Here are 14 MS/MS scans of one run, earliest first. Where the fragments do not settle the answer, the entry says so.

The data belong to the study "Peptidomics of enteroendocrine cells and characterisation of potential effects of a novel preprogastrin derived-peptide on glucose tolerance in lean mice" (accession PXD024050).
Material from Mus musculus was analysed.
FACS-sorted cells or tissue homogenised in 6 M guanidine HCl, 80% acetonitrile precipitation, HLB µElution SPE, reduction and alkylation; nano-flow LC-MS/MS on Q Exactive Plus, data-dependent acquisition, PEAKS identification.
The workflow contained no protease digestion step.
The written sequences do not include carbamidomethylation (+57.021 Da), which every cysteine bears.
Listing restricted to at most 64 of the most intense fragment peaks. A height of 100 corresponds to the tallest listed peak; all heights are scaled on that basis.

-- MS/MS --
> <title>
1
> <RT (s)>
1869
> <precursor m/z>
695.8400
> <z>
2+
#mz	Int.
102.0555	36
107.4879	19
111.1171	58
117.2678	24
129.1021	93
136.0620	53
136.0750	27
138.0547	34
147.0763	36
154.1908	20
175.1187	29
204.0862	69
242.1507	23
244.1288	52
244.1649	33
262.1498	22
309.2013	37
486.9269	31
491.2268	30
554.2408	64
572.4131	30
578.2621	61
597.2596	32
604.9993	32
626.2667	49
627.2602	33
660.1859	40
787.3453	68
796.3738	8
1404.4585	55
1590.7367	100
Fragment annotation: none
Sequence: no peptide assigned

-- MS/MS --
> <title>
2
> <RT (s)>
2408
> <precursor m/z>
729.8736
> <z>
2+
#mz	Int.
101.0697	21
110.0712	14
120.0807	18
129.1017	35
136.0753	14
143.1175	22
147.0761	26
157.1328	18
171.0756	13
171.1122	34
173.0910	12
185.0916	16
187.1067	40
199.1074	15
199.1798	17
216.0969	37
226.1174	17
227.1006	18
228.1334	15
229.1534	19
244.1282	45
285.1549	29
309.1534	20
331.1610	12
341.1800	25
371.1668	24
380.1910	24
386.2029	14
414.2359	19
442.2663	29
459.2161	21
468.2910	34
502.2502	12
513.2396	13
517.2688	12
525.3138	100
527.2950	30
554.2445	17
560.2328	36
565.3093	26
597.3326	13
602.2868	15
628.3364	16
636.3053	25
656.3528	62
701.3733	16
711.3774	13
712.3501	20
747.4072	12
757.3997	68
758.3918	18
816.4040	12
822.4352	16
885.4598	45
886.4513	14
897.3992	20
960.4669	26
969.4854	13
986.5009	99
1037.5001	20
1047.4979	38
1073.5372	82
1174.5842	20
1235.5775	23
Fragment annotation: a2 (143.1175) | b2 (171.1122) | y2 (187.1067) | b9 (758.3918) | b11 (886.4513) | y11 (960.4669) | y12 (1047.4979)
Sequence: AVAVASTASGAPTTSAP
Match probability: 60%

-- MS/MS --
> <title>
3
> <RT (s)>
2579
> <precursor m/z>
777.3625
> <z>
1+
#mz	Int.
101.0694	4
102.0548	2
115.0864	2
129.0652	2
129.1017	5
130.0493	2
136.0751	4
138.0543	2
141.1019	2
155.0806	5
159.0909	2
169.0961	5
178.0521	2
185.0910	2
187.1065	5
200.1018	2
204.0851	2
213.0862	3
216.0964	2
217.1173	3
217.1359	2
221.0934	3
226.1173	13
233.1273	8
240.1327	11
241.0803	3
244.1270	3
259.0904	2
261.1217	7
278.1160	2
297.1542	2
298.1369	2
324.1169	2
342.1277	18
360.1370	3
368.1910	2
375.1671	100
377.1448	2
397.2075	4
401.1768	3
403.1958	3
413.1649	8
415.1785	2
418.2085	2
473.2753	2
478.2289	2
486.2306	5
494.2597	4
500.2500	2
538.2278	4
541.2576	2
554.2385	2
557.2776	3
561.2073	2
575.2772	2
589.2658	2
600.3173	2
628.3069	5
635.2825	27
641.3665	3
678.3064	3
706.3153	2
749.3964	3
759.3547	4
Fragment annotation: GA-28 internal (101.0694) | a2 (115.0864) | GA internal (129.0652) | Y immonium (136.0751) | AP-28 internal (141.1019) | PG internal (155.0806) | AP internal (169.0961) | y2 (221.0934) | PGA internal (226.1173) | PY-28 internal (233.1273) | b3 (240.1327) | PY internal (261.1217) | y3 (278.1160) | y4 (375.1671) | b4 (403.1958) | PYPGA internal (486.2306) | b5 (500.2500) | y5 (538.2278) | b7 (628.3069) | y6 (635.2825) | y7 (706.3153) | parent-18 (759.3547)
Sequence: AAPYPGAM
Match probability: 98%

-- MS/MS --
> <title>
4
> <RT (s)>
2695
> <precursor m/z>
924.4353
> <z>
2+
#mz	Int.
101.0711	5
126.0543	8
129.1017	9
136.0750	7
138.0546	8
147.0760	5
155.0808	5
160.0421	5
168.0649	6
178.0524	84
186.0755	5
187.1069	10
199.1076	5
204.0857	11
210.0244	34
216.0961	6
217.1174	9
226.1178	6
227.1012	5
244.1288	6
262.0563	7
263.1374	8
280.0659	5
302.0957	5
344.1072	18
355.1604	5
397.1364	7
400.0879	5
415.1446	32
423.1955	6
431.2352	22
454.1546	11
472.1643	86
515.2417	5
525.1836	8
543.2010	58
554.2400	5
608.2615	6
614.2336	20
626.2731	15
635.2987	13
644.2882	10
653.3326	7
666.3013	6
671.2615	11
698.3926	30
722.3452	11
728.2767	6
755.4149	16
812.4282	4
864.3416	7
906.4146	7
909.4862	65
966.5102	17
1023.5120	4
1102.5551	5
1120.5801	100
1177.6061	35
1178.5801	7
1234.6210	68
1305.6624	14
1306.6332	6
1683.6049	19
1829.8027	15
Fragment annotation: a2 (199.1076) | GGT internal (216.0961) | GAP internal (226.1178) | b2 (227.1012) | b7 (614.2336) | b8 (671.2615) | b9 (728.2767) | y11 (1023.5120) | y12-18 (1102.5551) | y12 (1120.5801) | y13 (1177.6061) | y14 (1234.6210)
Sequence: EPGGTGDGGPPPSRGSTGAPP
Match probability: 60%

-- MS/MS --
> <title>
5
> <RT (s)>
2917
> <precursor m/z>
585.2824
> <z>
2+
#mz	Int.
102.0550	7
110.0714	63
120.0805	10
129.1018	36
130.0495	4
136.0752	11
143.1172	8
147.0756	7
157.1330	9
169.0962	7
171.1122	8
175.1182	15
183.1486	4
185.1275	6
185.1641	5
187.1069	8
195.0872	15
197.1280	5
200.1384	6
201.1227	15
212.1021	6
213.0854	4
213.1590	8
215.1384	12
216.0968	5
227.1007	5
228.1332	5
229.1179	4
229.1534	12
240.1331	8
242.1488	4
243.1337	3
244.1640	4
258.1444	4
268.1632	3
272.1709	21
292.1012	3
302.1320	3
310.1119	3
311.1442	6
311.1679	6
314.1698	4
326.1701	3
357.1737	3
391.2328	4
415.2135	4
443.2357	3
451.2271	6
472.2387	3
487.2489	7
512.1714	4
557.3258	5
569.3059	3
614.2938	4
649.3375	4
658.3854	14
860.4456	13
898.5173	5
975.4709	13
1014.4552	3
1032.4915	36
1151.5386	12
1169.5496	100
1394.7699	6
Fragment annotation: E immonium (102.0550) | H immonium (110.0714) | y1 (175.1182) | b2 (195.0872) | b3-18 (292.1012) | b3 (310.1119) | DLQ internal (357.1737) | b5 (512.1714) | y5 (658.3854) | y7 (860.4456) | y8 (975.4709) | y9 (1032.4915) | parent (1169.5496)
Sequence: HGDSDLQLER
Match probability: 95%

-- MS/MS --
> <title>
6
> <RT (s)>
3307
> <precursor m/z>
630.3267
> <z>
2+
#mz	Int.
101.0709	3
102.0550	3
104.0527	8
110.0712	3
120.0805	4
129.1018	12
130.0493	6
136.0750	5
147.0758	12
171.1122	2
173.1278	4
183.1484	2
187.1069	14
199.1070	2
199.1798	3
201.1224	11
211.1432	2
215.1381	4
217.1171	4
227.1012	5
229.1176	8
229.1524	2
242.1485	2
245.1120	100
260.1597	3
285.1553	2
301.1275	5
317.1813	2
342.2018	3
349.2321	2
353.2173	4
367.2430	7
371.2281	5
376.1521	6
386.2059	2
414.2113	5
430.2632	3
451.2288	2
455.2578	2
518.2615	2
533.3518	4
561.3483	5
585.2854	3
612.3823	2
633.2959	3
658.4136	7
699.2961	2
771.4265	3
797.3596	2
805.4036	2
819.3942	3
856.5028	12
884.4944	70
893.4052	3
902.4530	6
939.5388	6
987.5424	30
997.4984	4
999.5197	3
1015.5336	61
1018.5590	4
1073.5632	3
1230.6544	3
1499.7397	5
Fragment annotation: E immonium (102.0550) | M immonium (104.0527) | y1-18 (130.0493) | a2 (183.1484) | b2 (211.1432) | y2-18 (227.1012) | y2 (245.1120) | b3-18 (349.2321) | b3 (367.2430) | y3 (376.1521) | PPPPE internal (518.2615) | a5 (533.3518) | b5 (561.3483) | y6 (699.2961) | a8 (856.5028) | b8 (884.4944) | y8 (893.4052) | a9 (987.5424) | b9 (1015.5336)
Sequence: LPRPPPPEMPE
Match probability: 95%

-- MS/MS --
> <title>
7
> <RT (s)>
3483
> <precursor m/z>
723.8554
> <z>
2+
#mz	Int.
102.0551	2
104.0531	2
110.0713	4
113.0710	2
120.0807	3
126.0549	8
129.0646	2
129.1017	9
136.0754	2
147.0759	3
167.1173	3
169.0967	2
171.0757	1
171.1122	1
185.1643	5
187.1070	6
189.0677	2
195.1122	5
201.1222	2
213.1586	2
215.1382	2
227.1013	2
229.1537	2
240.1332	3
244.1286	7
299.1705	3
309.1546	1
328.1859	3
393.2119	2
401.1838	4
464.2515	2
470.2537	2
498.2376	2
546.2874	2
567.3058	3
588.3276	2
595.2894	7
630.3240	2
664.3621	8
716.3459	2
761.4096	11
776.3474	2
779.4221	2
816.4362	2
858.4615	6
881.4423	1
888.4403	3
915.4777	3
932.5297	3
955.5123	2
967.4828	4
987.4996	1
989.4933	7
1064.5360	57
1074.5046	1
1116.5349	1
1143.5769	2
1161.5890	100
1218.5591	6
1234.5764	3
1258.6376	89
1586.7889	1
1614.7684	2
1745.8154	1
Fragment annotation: none
Sequence: no confident match

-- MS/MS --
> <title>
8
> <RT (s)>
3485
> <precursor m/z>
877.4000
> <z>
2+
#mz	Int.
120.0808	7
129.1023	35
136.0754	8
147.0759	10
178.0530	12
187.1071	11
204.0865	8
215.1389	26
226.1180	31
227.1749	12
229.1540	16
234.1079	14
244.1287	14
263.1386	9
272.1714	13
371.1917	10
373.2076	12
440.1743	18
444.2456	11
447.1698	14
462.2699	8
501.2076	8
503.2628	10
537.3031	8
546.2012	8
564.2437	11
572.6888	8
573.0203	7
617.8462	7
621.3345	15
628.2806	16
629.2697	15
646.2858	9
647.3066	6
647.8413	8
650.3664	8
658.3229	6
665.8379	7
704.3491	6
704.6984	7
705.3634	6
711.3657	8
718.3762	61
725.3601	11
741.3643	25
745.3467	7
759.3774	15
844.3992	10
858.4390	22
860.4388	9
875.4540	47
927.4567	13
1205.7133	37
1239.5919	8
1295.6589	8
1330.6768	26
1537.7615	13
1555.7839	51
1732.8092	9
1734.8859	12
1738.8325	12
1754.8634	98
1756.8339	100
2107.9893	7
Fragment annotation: none
Sequence: none found

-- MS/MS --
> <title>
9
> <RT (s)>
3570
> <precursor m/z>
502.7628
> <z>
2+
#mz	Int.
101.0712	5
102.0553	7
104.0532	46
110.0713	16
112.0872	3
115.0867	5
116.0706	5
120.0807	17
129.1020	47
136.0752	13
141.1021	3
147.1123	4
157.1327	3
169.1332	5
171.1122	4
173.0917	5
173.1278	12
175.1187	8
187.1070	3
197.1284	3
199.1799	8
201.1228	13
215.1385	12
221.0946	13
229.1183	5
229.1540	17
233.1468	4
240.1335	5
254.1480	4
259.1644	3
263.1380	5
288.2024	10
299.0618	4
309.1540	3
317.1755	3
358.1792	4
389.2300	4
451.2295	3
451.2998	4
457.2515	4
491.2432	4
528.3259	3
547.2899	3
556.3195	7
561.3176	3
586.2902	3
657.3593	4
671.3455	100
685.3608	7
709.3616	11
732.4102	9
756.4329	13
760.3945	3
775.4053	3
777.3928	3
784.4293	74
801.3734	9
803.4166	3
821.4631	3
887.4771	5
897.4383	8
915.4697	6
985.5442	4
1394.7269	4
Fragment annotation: none
Sequence: unassigned

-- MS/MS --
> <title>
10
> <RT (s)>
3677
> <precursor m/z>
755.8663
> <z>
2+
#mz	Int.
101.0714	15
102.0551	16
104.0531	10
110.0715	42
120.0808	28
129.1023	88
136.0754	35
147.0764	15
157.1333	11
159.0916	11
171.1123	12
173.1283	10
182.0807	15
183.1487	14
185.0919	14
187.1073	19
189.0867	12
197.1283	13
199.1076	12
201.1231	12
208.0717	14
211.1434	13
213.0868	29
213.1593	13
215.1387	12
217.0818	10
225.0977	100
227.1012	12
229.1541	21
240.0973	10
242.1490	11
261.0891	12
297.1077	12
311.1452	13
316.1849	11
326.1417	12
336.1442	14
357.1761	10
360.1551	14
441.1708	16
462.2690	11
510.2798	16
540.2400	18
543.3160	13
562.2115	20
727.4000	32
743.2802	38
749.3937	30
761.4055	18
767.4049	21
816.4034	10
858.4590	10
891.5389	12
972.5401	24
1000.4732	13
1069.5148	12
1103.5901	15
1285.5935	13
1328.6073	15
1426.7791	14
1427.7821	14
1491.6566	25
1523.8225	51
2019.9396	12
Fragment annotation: Q immonium (101.0714) | H immonium (110.0715) | y1 (147.0764) | a2 (173.1283) | b2 (201.1231) | b5 (540.2400) | b10 (1069.5148)
Sequence: TVDSHKQTATASHQ
Match probability: 25%
Lower-ranked matches: VAATVTTSASASSSSSP - 10%
More than one peptide fits the precursor and some of the fragments.

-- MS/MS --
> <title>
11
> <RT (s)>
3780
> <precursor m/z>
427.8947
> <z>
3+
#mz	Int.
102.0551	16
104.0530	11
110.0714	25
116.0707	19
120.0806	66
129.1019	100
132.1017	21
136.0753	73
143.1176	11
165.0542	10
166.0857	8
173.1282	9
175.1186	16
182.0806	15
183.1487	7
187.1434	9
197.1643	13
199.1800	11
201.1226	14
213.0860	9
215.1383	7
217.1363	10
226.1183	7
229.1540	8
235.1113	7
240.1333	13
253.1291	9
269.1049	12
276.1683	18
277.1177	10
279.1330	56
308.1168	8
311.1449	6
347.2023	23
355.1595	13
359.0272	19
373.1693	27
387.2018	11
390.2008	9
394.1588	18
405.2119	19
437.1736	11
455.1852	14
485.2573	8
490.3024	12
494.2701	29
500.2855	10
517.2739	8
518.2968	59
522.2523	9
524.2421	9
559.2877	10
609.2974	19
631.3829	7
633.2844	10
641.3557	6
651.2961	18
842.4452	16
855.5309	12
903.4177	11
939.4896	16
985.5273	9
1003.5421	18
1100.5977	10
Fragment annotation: E immonium (102.0551) | F immonium (120.0806) | Y immonium (136.0753) | y1 (182.0806) | b2 (276.1683) | y2 (279.1330) | EKD-18 internal (355.1595) | EKD internal (373.1693) | b3-18 (387.2018) | FEL internal (390.2008) | y3 (394.1588) | b3 (405.2119) | ELLE internal (485.2573) | a4 (490.3024) | b4-18 (500.2855) | b4 (518.2968) | y4 (522.2523) | b5 (631.3829) | y5-18 (633.2844) | y5 (651.2961) | b8-18 (985.5273) | b8 (1003.5421) | b9 (1100.5977)
Sequence: KFELLEKDPY
Match probability: 99%

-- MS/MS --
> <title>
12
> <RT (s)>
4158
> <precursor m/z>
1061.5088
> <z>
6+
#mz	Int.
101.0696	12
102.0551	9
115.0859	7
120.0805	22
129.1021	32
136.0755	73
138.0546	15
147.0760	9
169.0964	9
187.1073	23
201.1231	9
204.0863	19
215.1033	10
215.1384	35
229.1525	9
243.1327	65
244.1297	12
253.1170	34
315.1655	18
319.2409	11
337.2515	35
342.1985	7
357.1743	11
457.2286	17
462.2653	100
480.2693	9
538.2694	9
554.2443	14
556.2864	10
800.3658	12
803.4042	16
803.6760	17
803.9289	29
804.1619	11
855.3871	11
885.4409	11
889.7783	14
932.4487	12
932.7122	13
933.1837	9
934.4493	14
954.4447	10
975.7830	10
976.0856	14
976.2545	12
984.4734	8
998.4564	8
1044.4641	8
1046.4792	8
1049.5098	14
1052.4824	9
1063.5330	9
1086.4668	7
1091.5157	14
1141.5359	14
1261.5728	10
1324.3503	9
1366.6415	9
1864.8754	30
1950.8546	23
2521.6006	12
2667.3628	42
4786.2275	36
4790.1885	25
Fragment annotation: none
Sequence: no peptide assigned

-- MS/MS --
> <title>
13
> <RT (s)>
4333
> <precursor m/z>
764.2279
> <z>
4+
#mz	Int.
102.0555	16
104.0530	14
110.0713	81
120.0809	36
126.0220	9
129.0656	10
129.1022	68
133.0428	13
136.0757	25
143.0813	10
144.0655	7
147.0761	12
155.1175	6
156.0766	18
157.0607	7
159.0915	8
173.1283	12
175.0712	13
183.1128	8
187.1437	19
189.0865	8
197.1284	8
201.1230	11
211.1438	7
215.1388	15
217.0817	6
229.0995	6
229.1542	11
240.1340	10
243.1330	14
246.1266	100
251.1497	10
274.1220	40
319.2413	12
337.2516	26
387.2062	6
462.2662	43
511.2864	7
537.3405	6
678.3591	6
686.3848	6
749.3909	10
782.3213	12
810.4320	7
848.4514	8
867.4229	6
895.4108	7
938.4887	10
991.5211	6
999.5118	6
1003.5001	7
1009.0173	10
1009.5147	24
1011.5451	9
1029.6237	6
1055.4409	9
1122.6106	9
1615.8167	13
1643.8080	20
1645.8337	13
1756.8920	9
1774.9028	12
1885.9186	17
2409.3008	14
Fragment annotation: none
Sequence: no confident match

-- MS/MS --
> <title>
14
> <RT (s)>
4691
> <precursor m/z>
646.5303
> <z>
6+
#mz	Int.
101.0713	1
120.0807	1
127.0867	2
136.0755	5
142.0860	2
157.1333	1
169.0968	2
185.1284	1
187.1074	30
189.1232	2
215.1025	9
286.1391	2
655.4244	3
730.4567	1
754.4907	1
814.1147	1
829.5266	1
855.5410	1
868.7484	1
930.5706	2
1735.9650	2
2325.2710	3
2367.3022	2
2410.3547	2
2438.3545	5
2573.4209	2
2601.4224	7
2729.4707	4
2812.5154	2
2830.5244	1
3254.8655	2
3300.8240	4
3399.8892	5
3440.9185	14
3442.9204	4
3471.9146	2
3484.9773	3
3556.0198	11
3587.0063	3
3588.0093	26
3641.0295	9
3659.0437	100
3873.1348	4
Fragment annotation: none
Sequence: unidentified